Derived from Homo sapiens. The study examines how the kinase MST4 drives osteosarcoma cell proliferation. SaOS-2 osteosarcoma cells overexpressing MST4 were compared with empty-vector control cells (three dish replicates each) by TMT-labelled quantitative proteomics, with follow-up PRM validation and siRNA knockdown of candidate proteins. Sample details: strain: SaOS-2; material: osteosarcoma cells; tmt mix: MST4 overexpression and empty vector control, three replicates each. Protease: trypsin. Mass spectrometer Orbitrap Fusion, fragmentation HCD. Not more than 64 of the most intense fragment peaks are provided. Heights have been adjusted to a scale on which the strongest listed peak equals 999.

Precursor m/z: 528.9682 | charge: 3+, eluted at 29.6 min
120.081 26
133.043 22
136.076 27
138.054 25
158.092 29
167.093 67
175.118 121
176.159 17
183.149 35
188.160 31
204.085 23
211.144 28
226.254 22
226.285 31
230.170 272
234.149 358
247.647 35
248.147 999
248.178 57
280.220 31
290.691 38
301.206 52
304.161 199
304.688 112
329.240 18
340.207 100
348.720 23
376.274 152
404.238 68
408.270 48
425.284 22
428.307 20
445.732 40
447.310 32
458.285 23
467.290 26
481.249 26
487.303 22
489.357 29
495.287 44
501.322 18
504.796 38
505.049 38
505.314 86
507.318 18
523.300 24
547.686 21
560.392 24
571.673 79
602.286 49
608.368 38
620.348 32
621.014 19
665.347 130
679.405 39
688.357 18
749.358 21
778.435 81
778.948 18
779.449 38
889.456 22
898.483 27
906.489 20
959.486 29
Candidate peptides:
1. (+229.16)-AH(+57.02)IAQLC(+57.02)EK(+229.16) (confidence 90%)
Modifications: a TMT 6/10/11-plex tag on the N-terminus, carbamidomethylation on H2, carbamidomethylation on C7 and a TMT 6/10/11-plex tag on K9 | Intensity explained: 53% | Bonds covered: 8 of 8 | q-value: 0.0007 | Observed mass: 1583.883 Da | Order not fixed by the main ion series: none
What each peak is: 376.274 (y1+), 505.314 (y2+), 665.347 (y3+), 778.435 (y4+), 906.489 (y5+), 301.206 (b1+), 495.287 (b2+), 248.147 (b2++), 608.368 (b3+), 304.688 (b3++), 679.405 (b4+), 340.207 (b4++), 404.238 (b5++), 487.303 (y2-H2O+), 889.456 (y5-NH3+), 467.290 (a2+), 133.043 (immonium C(cam)), 230.170 (tag ion)